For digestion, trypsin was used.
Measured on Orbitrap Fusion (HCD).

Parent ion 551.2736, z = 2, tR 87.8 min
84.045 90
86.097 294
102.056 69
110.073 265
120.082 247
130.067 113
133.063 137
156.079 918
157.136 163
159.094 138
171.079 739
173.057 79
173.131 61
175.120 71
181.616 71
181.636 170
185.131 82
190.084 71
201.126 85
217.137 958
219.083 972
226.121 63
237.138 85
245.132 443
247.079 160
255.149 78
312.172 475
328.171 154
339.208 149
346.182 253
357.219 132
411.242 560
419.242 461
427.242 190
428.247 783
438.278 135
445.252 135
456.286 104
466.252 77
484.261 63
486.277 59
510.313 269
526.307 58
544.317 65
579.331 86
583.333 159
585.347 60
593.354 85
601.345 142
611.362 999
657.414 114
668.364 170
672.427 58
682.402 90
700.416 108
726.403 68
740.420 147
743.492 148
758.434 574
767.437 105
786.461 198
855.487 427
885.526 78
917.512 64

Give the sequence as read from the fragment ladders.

A neutral mass of 1100.533 Da follows from the precursor at m/z 551.2736 with charge 2+.

Series: y; read from: C-terminus; start: water plus a proton (19.018):
y1 156.079: +137.061 = H
y2 255.149: +99.070 = V
y3 312.172: +57.023 = G
y4 411.242: +99.070 = V
y5 510.313: +99.071 = V
y6 611.362: +101.049 = T
y7 758.434: +147.072 = F
y8 855.487: +97.053 = P
Remainder from the last y ion to MH+: 246.05 = a gap that fits D + M (order open)

The steps fix <gap 246.05>PFTVVGVH, where a mass stands for residues that they leave open.

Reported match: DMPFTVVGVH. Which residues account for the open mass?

DM accounts for the 246.05 gap (calc. 246.067).
Peptide mass: 1100.532 Da (calculated).

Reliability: firm, 99%
What each peak is: 611.362 y6, 219.083 a2, 217.137 int PF-CO, 156.079 y1, 428.247 y8++, 758.434 y7, 411.242 y4, 312.172 y3, 419.242 y8-H2O++, 245.132 int PF, 855.487 y8, 510.313 y5, 110.073 imm H, 346.182 int PFT, 120.082 imm F, 247.079 b2, 328.171 int PFT-H2O, 740.420 y7-H2O, 601.345 int PFTVVG, 445.252 int PFTV, 357.219 int TVVG, 237.138 y2-H2O, 593.354 y6-H2O, 201.126 int TV, 255.149 y2, 173.131 int TV-CO